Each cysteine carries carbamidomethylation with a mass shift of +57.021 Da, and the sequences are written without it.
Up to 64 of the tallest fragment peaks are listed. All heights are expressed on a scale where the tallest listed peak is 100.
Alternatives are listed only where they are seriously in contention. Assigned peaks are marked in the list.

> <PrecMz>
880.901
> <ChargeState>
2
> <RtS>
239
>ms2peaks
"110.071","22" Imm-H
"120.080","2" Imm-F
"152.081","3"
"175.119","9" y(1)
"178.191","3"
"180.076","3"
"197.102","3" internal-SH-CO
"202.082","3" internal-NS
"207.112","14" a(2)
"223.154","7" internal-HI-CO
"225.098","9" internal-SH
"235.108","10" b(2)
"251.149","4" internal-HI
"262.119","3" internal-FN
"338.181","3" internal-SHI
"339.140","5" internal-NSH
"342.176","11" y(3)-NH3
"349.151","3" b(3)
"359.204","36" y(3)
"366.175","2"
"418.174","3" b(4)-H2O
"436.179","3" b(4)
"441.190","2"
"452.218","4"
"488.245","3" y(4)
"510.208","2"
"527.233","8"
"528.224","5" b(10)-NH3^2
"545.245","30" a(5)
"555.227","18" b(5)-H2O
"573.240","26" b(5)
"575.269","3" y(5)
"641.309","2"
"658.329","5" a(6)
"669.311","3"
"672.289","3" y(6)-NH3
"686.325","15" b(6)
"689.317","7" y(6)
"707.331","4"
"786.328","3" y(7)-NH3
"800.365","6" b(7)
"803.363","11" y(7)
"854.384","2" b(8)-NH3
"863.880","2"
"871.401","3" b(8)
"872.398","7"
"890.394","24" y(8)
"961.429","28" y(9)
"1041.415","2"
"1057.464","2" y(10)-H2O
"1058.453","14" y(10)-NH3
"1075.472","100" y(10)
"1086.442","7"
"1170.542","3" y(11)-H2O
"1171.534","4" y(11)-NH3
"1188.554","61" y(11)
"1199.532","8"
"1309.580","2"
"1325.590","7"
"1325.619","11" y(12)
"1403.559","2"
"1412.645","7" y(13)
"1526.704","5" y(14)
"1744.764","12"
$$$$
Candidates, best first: {"SFNSHINASNNSEPSR": "99%"}
Calculated mass: 1759.7874 Da | Share of listed intensity explained: 87% | Backbone bonds with an ion: 13 of 15 | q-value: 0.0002

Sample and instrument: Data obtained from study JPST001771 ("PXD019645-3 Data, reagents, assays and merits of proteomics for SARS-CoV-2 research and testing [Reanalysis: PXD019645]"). The sample: material: cells. Enzyme used for proteolysis: trypsin. Data acquired on Orbitrap Fusion Lumos.